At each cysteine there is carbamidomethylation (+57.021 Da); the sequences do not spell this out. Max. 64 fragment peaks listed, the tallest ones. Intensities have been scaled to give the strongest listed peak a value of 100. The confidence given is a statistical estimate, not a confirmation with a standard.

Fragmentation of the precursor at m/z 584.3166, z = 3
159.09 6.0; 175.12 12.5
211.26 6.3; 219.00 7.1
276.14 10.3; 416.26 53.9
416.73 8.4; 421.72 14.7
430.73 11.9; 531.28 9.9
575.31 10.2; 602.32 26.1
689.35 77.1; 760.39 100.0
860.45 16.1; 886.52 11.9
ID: no peptide assigned
Precursor neutral mass: 1749.928 Da

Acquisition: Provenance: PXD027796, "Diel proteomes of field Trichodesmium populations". Conditions of this sample: organism: Trichodesmium; material: colonies of mixed morphology; setting: open ocean surface, subtropical Atlantic; extract: SDS protein extract, tryptic digest. Cleavage enzyme: trypsin. Measurements were performed with Q Exactive HF as the instrument.